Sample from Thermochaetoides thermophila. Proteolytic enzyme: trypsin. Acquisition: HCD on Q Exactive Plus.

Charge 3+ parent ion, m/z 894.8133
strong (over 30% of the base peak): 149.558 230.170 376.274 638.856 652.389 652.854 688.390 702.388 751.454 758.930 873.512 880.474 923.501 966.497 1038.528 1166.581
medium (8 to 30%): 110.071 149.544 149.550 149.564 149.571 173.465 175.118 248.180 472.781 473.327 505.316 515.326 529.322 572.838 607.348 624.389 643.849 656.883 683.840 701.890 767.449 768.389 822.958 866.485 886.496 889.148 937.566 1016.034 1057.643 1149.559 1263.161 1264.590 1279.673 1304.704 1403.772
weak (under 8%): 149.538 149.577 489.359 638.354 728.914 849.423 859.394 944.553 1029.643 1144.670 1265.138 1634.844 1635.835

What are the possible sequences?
{"[+229.1629]-K[+229.1629]EGGGGISC[+57.0215]VLQDGN[+0.9840]VFEK[+229.1629]": "high"}

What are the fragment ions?
whole tag 230.170, y1 376.274, b6²⁺ 472.781, y2 505.316, b7²⁺ 529.322, b8²⁺ 572.838, b9-H2O²⁺ 643.849, y3 652.389, b9²⁺ 652.854, b10²⁺ 702.388, y4 751.454, b11²⁺ 758.930, b12²⁺ 822.958, y5 866.485, b13²⁺ 880.474, precursor-NH3³⁺ 889.148, y6 923.501, b6 944.553, b15²⁺ 966.497, b16²⁺ 1016.034, a7 1029.643, y7 1038.528, b7 1057.643, b8 1144.670, y8-NH3 1149.559, y8 1166.581, y9 1279.673, b9 1304.704, b10 1403.772

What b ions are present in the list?
b6, b7, b8, b9, b10, b11, b12, b13, b15 and b16.

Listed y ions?
y1, y2, y3, y4, y5, y6, y7, y8 and y9.